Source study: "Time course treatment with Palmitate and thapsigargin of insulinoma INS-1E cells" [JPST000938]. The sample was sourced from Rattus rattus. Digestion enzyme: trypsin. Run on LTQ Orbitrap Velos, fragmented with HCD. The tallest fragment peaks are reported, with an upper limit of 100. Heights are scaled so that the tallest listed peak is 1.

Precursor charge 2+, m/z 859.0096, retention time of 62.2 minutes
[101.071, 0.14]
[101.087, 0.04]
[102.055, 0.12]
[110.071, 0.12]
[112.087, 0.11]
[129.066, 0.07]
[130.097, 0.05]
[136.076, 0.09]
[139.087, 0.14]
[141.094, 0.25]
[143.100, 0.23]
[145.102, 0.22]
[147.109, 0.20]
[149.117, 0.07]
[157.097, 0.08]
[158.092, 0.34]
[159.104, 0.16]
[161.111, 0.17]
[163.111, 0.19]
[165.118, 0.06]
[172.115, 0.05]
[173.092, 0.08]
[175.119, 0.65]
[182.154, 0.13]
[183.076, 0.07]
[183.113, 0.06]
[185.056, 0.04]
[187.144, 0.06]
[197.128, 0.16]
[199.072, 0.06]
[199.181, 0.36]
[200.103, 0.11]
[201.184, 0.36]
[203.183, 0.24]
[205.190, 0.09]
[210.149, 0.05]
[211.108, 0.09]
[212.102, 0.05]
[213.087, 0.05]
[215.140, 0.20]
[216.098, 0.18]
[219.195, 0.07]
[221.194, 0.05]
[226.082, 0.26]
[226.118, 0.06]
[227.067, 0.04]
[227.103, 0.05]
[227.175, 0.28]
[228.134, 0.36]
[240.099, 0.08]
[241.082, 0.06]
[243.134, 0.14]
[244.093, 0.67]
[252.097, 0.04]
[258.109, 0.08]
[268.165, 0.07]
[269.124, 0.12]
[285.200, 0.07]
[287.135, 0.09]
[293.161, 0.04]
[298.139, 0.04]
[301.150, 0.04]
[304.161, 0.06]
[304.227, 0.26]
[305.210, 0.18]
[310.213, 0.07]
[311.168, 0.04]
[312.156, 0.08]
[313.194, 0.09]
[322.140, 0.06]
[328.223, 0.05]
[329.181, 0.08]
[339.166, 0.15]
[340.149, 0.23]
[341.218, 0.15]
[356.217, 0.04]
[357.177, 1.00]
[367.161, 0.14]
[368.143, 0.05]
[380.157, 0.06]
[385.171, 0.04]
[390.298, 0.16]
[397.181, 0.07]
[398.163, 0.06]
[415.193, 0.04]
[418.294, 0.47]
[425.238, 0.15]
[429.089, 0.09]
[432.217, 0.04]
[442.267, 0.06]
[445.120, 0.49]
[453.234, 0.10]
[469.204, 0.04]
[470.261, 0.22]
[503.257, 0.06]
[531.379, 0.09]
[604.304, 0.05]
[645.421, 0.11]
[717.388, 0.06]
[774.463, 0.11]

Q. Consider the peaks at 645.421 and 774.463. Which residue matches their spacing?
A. gap=129.042; residue=glutamate (E); residue mass=129.043

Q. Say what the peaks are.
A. 175.12: y1 | 304.16: y2 | 432.22: y3 | 503.26: y4 | 604.30: y5 | 717.39: y6 | 418.29: b1 | 531.38: b2 | 645.42: b3 | 774.46: b4 | 158.09: y1-NH3 | 287.14: y2-NH3 | 415.19: y3-NH3 | 390.30: a1 | 101.07: imm Q | 102.06: imm E | 112.09: imm R-NH3 | 305.21: whole tag

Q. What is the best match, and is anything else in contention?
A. (+304.21)-IINELILTAQER
Confidence: almost certain, 99%
Lower-ranked matches: nothing close

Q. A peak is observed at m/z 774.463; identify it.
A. m/z: 774.463 | Ion: b4 | Description: the first 4 residues (IINE), charge 1+

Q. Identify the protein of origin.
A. Far upstream element binding protein 3 (Fubp3, G3V829, Rattus norvegicus), residues 316 to 327.